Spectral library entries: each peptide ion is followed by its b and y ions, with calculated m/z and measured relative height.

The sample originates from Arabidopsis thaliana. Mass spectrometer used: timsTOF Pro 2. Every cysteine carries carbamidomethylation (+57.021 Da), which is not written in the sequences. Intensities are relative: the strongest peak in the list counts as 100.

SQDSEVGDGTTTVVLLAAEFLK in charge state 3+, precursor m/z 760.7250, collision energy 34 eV
547.199 86 b5
607.345 60 y5
678.382 85 y6
703.289 78 b7
791.466 63 y7
875.338 47 b9
904.550 100 y8
1003.619 78 y9
1178.481 42 b12
1203.735 87 y11

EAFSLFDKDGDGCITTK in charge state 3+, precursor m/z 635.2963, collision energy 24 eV
605.274 51 y11^2
613.272 18 b11^2
678.809 100 y12^2
679.344 13 y6
735.351 61 y13^2
778.867 20 y14^2
851.393 18 y8
852.401 36 y15^2
966.420 34 y9
1110.510 3 b10

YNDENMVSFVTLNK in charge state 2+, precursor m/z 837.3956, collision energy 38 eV
261.156 100 y2
393.140 69 b3
475.287 43 y4
522.183 41 b4
574.356 36 y5
636.226 76 b5
721.424 66 y6
767.266 80 b6
808.456 58 y7
866.335 64 b7
907.525 69 y8
953.367 54 b8
1038.565 36 y9
1152.608 58 y10
1396.678 15 y12

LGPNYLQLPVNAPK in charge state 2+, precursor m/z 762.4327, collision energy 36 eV
382.208 54 b4
429.246 69 y4
545.272 28 b5
625.367 100 y6
658.356 24 b6
738.451 26 y7
786.414 46 b7
866.509 46 y8
899.499 58 b8
979.594 58 y9
1142.657 29 y10
1256.700 13 y11

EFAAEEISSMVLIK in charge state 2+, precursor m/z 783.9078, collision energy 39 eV
603.390 83 y5
777.454 29 y7
790.362 78 b7
890.538 9 y8
1019.581 100 y9
1148.623 10 y10
1194.535 78 b11